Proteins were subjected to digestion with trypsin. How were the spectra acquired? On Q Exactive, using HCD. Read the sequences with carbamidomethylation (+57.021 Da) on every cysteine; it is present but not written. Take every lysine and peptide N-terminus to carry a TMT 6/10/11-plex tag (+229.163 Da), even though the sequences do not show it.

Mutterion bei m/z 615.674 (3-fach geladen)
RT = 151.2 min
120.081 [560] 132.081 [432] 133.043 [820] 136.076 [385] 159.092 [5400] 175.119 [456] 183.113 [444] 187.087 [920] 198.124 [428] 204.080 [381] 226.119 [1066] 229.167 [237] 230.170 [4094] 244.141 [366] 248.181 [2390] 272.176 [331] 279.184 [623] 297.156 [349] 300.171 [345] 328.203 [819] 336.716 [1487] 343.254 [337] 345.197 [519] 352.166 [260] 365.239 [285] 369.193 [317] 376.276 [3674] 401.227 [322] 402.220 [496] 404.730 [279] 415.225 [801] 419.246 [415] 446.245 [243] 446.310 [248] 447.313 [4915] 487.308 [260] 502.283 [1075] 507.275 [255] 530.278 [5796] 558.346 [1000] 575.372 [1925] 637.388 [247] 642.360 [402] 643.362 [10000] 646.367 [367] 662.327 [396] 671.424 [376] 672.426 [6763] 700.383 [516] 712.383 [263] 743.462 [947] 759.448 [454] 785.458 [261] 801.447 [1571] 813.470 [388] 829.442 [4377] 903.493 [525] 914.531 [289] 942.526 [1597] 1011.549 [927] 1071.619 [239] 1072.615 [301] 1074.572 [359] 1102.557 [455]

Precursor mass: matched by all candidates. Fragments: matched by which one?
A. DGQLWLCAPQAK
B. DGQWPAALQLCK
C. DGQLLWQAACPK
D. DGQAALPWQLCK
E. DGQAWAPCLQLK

Candidate A, DGQLWLCAPQAK. b and y ions with a match: 14 for A, 4 for B, 7 for C, 4 for D and 4 for E.

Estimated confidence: 99%
Labelled peaks:
y(1)	376.276
y(2)	447.313
y(3)	575.372
y(4)	672.426
y(4)++	336.716
y(5)	743.462
y(6)	903.493
b(1)	345.197
b(2)	402.220
b(3)	530.278
b(4)	643.362
b(5)	829.442
b(6)	942.526
b(7)	1102.557
y(3)-NH3	558.346
y(4)-NH3++	328.203
a(3)	502.283
a(5)	801.447
a(6)	914.531
int PQ-CO	198.124
int PQ	226.119
int LW-CO	272.176
int APQ	297.156
int LW	300.171
imm C(cam)	133.043
imm W	159.092
intact tag	230.170